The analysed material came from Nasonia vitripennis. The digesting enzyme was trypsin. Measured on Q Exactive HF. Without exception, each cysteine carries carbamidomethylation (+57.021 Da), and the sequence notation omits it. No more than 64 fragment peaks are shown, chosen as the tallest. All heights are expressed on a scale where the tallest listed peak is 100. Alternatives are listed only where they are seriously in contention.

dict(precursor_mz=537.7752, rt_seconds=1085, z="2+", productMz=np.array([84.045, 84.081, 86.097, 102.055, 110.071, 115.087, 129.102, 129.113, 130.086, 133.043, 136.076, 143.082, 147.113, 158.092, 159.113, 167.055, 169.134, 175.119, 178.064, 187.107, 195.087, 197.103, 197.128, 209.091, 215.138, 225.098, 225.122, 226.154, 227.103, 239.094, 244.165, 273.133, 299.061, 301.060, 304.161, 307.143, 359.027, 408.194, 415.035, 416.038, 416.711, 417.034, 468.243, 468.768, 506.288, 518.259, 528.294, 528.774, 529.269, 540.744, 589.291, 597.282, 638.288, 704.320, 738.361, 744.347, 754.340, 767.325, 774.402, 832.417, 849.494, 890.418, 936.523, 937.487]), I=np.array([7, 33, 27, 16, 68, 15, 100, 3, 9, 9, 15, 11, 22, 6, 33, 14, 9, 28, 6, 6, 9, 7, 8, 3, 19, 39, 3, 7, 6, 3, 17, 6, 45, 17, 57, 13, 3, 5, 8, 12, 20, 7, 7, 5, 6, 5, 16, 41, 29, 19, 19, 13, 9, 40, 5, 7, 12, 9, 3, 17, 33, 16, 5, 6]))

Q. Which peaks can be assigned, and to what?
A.
ion	m/z
immonium E-H2O	84.045
immonium K-NH3	84.081
immonium L/I	86.097
a1	102.055
immonium R	129.113
y1-NH3	158.092
y1	175.119
a2	215.138
b2-H2O	225.122
y2	304.161
y7-NH3²⁺	408.194
y7²⁺	416.711
b4-H2O	468.243
y4	518.259
precursor-H2O²⁺	528.774
y5	589.291
y6	704.320
y7	832.417

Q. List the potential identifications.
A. {"ELKDAVDER": "near certain"}

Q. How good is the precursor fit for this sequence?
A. Expected m/z 537.7749; deviation +0.5 ppm.

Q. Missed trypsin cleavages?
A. Cleavage did not occur after K3; the total is 1.